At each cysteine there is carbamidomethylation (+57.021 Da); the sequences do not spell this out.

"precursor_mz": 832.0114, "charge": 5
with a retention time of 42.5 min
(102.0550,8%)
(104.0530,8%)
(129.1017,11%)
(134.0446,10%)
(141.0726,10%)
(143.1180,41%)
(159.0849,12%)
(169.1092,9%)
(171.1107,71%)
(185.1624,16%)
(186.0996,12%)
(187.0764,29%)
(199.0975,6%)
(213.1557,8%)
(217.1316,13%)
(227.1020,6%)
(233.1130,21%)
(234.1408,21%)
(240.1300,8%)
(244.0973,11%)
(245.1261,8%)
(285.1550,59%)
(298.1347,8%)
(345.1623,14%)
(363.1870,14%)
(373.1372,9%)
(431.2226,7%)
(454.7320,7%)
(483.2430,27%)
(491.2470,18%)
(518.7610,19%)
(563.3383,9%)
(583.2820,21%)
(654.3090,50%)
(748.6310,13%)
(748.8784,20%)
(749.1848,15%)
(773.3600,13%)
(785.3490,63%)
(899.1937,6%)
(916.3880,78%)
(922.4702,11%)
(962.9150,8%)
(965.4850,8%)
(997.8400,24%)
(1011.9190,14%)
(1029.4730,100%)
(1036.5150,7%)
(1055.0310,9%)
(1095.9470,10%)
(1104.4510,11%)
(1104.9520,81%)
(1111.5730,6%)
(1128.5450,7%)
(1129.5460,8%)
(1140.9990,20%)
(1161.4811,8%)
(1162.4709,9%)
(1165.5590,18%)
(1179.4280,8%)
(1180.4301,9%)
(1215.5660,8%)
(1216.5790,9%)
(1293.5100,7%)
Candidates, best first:
* ARVHVSEEGAEPEAMLEVLGPKPALPAGTEDTAKEDAANR	tentative, 60%
Neutral mass: 4155.021 Da
Peaks accounted for:
imm(E) 102.06
imm(M) 104.05
b8++ 454.73
b9++ 483.24
b10++ 518.76
b5 563.34
b11++ 583.28
y15++ 773.36
y27+++ 922.47
b9 965.49
y29+++ 997.84
b10 1036.52
y21++ 1055.03
y22++ 1111.57
b11 1165.56

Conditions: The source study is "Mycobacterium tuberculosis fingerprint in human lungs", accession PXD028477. Organisms in this study: Homo sapiens and Mycobacterium tuberculosis H37Rv. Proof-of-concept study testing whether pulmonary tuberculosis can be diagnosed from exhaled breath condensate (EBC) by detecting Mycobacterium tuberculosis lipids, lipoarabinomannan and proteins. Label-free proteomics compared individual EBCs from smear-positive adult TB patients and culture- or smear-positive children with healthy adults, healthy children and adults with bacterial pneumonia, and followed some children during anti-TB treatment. Sample details: material: exhaled breath condensate; extract: total protein, trypsin digest. Digestion was done with trypsin. Instrument used: Q Exactive HF-X.